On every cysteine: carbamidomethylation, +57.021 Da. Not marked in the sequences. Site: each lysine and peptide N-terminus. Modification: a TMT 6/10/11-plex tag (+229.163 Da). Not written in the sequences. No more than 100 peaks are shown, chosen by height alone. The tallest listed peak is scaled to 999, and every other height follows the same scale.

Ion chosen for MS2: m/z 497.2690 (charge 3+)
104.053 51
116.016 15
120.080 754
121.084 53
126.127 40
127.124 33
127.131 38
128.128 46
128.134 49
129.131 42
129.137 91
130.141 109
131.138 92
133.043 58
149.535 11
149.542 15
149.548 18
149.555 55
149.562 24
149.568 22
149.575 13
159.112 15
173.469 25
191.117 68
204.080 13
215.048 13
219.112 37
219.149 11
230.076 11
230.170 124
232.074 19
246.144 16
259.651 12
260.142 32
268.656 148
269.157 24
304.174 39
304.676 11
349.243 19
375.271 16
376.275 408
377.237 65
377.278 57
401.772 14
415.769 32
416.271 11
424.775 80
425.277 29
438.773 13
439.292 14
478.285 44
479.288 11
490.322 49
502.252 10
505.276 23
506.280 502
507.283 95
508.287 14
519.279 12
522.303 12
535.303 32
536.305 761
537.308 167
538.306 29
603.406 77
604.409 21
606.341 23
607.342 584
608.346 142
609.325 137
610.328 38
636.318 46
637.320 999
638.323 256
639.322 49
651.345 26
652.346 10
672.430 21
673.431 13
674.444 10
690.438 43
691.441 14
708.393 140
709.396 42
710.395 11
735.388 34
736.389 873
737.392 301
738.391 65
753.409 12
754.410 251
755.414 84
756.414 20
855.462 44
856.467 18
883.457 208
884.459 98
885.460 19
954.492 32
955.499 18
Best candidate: FEMVFACK
How sure: 0.99
Modified residues: only the fixed ones; Formula: C63[13C]8H110N12[15N]2O16S2; Theoretical neutral mass: 1488.7875 Da; Bonds covered: 7 of 7; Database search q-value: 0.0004; Neutral mass: 1488.785 Da; Stretches of unproven order: none
Identified fragments: 104.053 M immonium; 120.080 F immonium; 121.084 F immonium 13C; 126.127 reporter; 127.124 reporter; 127.131 reporter; 128.128 reporter; 128.134 reporter; 129.131 reporter; 129.137 reporter; 130.141 reporter; 131.138 reporter; 133.043 C(cam) immonium; 191.117 internal FA-CO; 204.080 internal AC-CO; 219.112 internal FA; 230.170 intact tag; 232.074 internal AC; 260.142 y(2)-NH3(2+); 268.656 y(2)(2+); 269.157 y(2)(2+) 13C; 304.174 y(3)(2+); 304.676 y(3)(2+) 13C; 349.243 a(1); 376.275 y(1); 377.237 b(1); 377.278 y(1) 13C; 478.285 a(2); 479.288 a(2) 13C; 506.280 b(2); 507.283 b(2) 13C; 508.287 b(2) 13C2; 519.279 y(2)-NH3; 536.305 y(2); 537.308 y(2) 13C; 607.342 y(3); 608.346 y(3) 13C; 609.325 a(3); 610.328 a(3) 13C; 637.320 b(3); 638.323 b(3) 13C; 639.322 b(3) 13C2; 708.393 a(4); 709.396 a(4) 13C; 710.395 a(4) 13C2; 736.389 b(4); 737.392 b(4) 13C; 738.391 b(4) 13C2; 754.410 y(4); 755.414 y(4) 13C; 756.414 y(4) 13C2; 855.462 a(5); 856.467 a(5) 13C; 883.457 b(5); 884.459 b(5) 13C; 885.460 b(5) 13C2; 954.492 b(6); 955.499 b(6) 13C

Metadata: Derived from Thermochaetoides thermophila. Experimental condition: strain: CGMCC 3.17990; material: mycelium; medium: CCM medium; time: 3 days growth; temperature: 30, 50 and 55 °C mixed in one TMT set; fraction: 2. The proteins underwent trypsin digestion. Recorded with HCD fragmentation (instrument: Q Exactive Plus).